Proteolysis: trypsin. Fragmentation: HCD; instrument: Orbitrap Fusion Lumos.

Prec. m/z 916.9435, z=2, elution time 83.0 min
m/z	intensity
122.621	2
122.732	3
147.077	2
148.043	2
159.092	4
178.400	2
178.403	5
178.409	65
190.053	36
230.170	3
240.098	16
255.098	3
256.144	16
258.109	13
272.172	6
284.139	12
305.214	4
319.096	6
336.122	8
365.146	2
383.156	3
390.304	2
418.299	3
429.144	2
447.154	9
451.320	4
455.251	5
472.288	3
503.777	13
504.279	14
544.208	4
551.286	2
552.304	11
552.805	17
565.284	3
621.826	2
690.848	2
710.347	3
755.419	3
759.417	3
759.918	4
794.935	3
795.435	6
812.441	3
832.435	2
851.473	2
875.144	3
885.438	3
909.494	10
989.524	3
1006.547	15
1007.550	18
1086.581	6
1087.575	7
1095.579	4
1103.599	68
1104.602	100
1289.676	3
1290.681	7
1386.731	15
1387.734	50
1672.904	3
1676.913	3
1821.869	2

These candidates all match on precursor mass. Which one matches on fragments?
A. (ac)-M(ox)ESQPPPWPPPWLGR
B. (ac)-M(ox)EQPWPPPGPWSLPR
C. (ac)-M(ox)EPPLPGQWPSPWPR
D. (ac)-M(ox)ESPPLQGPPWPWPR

B, namely (ac)-M(ox)EQPWPPPGPWSLPR. The counts of b and y ions that match are 2 for A, 16 for B, 3 for C and 3 for D.

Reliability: 99%
What each peak is:
272.172 → y2
472.288 → y4
755.419 → y6
812.441 → y7
909.494 → y8
455.251 → y8++
1006.547 → y9
503.777 → y9++
1103.599 → y10
552.304 → y10++
1289.676 → y11
1386.731 → y12
190.053 → b1
319.096 → b2
447.154 → b3
544.208 → b4
989.524 → y9-NH3
1086.581 → y10-NH3
255.098 → b2-CH4SO
383.156 → b3-CH4SO
429.144 → b3-H2O
159.092 → imm W
504.279 → y9++ M+1
1007.550 → y9 M+1
1087.575 → y10-NH3 M+1